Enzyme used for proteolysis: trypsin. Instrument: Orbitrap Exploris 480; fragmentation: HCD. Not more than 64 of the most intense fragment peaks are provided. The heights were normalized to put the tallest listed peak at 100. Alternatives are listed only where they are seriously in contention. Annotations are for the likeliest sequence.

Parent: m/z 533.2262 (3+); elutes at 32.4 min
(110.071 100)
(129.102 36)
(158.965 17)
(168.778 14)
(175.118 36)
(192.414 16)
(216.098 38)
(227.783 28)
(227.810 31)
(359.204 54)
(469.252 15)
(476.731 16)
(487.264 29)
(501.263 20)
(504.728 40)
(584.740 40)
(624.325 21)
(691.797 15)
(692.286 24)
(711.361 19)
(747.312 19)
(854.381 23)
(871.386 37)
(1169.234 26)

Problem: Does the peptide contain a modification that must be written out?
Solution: Yes; carbamidomethylation on C5 and carbamidomethylation on C7.

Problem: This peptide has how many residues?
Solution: 13 residues long.

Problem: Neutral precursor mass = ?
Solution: The m/z less the proton mass (1.00728), all multiplied by 3, is 1596.657 Da.

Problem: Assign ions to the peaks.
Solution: 110.071 imm(H), 175.118 y1, 216.098 b2, 359.204 y3, 469.252 y4-H2O, 487.264 y4, 504.728 y8++, 584.740 y9++, 624.325 y5, 691.797 y11++, 711.361 y6, 747.312 y12-NH3++, 871.386 y7

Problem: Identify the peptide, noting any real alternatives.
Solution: {"SQDVC[Carbamidomethyl]HC[Carbamidomethyl]SHQPSR": 0.99}

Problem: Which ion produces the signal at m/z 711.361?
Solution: m/z 711.361 is assigned as y6, that is, the last 6 residues (SHQPSR), charge 1+.

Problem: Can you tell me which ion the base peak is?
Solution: m/z 110.071 is labelled imm(H), which refers to the immonium ion of histidine.

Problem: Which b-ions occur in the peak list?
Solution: b2.

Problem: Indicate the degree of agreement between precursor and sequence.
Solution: Using the theoretical m/z of 533.2247, one obtains an error of +2.9 ppm.